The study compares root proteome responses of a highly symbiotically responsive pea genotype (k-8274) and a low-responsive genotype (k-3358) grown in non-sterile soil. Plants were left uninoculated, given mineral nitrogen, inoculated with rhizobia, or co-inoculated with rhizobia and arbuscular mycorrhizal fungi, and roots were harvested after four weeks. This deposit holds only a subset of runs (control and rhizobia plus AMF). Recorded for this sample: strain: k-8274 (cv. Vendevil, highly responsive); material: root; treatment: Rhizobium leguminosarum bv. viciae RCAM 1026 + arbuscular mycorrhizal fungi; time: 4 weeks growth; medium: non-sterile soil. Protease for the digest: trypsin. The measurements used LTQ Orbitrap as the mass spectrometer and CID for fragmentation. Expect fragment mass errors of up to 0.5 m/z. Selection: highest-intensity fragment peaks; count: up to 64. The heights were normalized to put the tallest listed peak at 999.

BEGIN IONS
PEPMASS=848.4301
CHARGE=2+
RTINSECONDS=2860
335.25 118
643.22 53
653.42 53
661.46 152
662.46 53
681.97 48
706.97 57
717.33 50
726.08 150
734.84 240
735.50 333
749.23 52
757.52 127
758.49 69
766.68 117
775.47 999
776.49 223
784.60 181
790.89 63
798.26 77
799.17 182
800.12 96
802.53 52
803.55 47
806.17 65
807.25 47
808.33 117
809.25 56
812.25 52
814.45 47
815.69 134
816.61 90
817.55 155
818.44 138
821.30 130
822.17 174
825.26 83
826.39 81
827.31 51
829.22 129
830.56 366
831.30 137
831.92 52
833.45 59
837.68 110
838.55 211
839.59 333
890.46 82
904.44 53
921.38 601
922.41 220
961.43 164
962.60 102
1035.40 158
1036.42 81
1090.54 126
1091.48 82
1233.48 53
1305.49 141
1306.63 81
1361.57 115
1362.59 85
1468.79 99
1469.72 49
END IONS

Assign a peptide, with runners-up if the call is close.
VKYSQEADNPTKSTK (near certain)

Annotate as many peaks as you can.
335.25: y(3), 643.22: y(6)-H2O, 653.42: y(12)++, 661.46: y(6), 662.46: y(6) isotope, 717.33: b(6)-H2O, 734.84: y(13)++, 735.50: b(6), 775.47: y(7), 776.49: y(7) isotope, 799.17: y(14)++, 806.17: b(7), 839.59: prec-H2O++, 890.46: y(8), 904.44: b(8)-NH3, 921.38: b(8), 922.41: b(8) isotope, 961.43: y(9), 962.60: y(9) isotope, 1035.40: b(9), 1036.42: b(9) isotope, 1090.54: y(10), 1091.48: y(10) isotope, 1233.48: b(11), 1305.49: y(12), 1306.63: y(12) isotope, 1361.57: b(12), 1362.59: b(12) isotope, 1468.79: y(13), 1469.72: y(13) isotope

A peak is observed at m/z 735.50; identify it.
The identity of the m/z 735.50 peak is b(6): the first 6 residues (VKYSQE), charge 1+.

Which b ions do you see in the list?
b6, b7, b8, b9, b11 and b12.